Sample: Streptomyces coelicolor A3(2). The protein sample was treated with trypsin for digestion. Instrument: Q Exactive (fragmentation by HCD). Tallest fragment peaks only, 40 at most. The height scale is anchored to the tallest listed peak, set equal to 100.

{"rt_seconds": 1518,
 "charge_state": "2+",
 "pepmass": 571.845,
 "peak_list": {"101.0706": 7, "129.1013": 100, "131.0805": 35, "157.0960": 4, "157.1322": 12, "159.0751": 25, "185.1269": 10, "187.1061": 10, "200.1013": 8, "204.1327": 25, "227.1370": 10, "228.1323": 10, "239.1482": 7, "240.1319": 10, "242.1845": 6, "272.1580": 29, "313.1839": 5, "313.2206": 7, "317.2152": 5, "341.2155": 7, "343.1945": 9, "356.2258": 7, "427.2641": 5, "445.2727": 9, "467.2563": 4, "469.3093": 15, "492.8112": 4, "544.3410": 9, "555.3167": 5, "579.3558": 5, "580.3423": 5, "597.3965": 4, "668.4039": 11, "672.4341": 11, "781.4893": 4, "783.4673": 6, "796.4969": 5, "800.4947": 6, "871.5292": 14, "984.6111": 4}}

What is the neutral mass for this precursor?
1141.675 Da; that is (m/z − 1.00728) times 2.

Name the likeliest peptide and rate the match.
* SALAQKVGALKG | 99%

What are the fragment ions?
101.0706: immonium Q; 129.1013: int VG-CO; 131.0805: a2; 157.0960: int VG; 157.1322: int AL-CO; 159.0751: b2; 185.1269: int AL; 187.1061: y2-NH3; 200.1013: int AQ; 204.1327: y2; 228.1323: int VGA; 242.1845: int LK; 272.1580: b3; 313.1839: int LAQ; 313.2206: int ALK; 317.2152: y3; 341.2155: int VGAL; 343.1945: b4; 356.2258: int QKV; 427.2641: int AQKV; 445.2727: y5; 492.8112: y10(2+); 544.3410: y6; 672.4341: y7; 783.4673: y8-NH3; 800.4947: y8; 871.5292: y9; 984.6111: y10

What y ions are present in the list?
y2, y3, y5, y6, y7, y8, y9 and y10.

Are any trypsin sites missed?
2 left uncut: after K6 and K11.

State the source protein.
Small ribosomal subunit protein bS20 (rpsT, Q9RDM3), residues 77 to 88.